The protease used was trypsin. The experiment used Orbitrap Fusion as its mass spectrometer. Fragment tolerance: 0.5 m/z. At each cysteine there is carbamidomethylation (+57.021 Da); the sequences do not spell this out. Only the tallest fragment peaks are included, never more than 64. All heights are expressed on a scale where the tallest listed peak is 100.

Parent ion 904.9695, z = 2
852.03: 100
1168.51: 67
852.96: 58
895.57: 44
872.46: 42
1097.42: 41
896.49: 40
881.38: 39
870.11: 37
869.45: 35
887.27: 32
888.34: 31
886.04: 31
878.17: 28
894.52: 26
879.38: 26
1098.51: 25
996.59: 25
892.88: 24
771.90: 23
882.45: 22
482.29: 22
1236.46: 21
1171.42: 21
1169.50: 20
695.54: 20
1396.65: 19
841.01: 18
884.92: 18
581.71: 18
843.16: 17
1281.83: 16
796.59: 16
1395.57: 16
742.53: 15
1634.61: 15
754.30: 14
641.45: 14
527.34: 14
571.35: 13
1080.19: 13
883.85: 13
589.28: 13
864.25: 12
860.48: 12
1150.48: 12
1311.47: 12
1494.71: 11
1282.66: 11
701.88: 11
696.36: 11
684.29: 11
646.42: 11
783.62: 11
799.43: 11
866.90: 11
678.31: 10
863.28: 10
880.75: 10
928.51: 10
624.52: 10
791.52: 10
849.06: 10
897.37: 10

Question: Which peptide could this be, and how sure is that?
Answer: NLSVNIATDQGDVHAVR
Match confidence: near certain, 99%
Not ruled out: none in contention

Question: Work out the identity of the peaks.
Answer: y4 at 482.29, y8 at 881.38, y9 at 996.59, y10 at 1097.42, y11 at 1168.51, y12 at 1281.83, y13 at 1395.57, y14 at 1494.71, y15++ at 791.52, b9 at 928.51, b16 at 1634.61, y6-H2O at 678.31, y11-H2O at 1150.48, a7 at 684.29, b6 or y12++ at 641.45, precursor-H2O++ at 895.57, y8 isotope at 882.45, y10 isotope at 1098.51, y11 isotope at 1169.50, y12 isotope at 1282.66

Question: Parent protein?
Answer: Oligopeptide transport ATP-binding protein OppD (oppD_3, A0A6N3D811), residues 9 to 25 (not unique: other genes encoding it, 2).

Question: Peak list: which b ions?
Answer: b9 and b16.

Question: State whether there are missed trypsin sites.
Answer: No, none.